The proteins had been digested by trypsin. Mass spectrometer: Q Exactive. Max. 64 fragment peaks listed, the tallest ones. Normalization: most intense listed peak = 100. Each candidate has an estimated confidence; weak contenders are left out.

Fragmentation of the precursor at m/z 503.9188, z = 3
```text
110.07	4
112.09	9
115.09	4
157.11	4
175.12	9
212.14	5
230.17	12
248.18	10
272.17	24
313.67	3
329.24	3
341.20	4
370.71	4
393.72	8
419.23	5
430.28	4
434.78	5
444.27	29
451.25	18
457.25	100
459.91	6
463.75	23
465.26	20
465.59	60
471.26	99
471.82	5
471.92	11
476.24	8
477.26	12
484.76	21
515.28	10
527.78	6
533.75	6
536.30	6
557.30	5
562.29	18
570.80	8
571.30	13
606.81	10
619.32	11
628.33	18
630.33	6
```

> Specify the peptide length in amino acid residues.
10 residues.

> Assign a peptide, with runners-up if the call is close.
1. (tmt)-VDGERERS(ph)PR - 99%

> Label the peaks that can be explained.
112.09 imm R-NH3, 157.11 y(1)-H2O, 175.12 y(1), 230.17 tag ion, 272.17 y(2), 313.67 y(5)-H3PO4²⁺, 329.24 b(1), 341.20 y(3)-H3PO4, 393.72 b(5)²⁺, 444.27 b(2), 471.26 precursor-H3PO4³⁺, 484.76 y(8)-H3PO4²⁺, 527.78 b(7)-NH3²⁺, 533.75 y(8)²⁺, 536.30 b(7)²⁺, 570.80 b(8)-H3PO4²⁺, 571.30 internal ERER, 630.33 b(4)

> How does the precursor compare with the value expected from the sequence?
The computed m/z is 503.9173; the error is therefore +3.0 ppm.

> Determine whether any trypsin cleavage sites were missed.
Yes, 2; the enzyme did not cut after R5 and R7.

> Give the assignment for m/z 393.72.
m/z 393.72 is assigned as b(5)²⁺, that is, the first 5 residues (VDGER), charge 2+.